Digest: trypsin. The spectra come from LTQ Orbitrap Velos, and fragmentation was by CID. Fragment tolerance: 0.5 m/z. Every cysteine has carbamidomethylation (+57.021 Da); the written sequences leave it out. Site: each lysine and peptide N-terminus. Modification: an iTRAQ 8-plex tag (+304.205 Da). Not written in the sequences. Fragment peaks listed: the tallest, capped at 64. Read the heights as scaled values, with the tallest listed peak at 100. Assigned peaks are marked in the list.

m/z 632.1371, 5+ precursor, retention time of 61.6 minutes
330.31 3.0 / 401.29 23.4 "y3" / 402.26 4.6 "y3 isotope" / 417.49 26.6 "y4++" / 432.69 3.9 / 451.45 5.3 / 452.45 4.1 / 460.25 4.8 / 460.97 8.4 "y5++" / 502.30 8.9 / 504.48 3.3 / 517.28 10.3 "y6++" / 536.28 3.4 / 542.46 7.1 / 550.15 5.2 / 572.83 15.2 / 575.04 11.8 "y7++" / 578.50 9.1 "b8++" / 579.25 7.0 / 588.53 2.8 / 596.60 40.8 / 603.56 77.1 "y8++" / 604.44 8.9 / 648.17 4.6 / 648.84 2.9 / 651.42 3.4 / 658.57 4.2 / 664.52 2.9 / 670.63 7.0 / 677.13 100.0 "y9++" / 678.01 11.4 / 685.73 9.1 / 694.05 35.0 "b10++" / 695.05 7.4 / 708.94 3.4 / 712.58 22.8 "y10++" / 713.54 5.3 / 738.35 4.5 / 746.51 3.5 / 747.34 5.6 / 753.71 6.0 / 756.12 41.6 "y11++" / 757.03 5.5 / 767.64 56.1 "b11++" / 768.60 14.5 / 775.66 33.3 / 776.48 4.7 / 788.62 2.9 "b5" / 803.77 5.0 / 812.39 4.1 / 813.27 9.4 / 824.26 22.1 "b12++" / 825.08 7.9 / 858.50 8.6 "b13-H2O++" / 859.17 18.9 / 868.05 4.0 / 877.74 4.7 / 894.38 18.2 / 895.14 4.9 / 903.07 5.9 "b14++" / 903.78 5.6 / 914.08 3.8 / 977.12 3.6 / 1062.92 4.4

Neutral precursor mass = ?
(m/z − 1.00728) × 5 = 3155.649 Da.

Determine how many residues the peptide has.
The peptide is 23 residues long.

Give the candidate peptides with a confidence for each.
VASILHDDCAFLSAFGDLSKPER, 0.99

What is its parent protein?
Endoplasmic reticulum resident protein 44 (Erp44, A6KJF6, Rattus norvegicus), residues 181 to 203.

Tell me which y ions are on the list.
y3, y4, y5, y6, y7, y8, y9, y10 and y11.